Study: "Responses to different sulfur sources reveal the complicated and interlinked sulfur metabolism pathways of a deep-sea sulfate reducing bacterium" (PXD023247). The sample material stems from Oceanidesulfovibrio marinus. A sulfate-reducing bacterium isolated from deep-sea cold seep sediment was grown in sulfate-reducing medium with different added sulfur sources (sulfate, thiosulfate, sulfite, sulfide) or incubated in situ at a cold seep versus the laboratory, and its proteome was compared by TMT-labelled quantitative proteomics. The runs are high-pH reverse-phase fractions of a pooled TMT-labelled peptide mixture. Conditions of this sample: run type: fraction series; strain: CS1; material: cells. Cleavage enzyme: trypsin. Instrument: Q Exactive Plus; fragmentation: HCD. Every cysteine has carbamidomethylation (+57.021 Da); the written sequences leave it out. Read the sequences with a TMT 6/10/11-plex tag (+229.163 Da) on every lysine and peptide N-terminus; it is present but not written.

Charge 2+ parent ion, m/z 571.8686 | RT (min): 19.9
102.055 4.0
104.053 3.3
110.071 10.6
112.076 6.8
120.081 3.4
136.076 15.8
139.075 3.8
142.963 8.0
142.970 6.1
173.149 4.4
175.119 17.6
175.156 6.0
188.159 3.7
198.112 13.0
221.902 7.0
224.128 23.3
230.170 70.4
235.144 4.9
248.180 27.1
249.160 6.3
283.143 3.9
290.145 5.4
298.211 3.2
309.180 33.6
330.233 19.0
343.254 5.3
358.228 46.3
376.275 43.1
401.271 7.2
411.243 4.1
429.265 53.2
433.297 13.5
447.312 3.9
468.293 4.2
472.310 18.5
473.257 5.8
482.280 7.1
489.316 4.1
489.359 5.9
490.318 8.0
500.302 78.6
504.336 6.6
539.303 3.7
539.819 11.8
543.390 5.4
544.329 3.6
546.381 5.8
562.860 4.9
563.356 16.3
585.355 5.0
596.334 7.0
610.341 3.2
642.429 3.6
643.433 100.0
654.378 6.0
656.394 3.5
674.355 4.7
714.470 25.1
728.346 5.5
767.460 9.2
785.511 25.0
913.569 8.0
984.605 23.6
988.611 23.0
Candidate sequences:
1) QAAPGIK [0.99]
Modifications: only the fixed ones | Calculated monoisotopic mass: 1141.7225 Da | Bond coverage: 6 of 6 | Source protein: Glutamine-dependent NAD(+) synthetase (nadE, A0A6P1ZIT3) | Protein positions: 527-533 | Species: Oceanidesulfovibrio marinus | Measured neutral mass: 1141.723 Da | Residues the ladder does not order: none
Fragment matches: 230.170 tag ion; 330.233 a1; 358.228 b1; 376.275 y1; 401.271 a2; 429.265 b2; 472.310 a3; 489.359 y2; 500.302 b3; 546.381 y3; 562.860 p-H2O^2; 563.356 p-NH3^2; 643.433 y4; 654.378 b5; 714.470 y5; 767.460 b6; 785.511 y6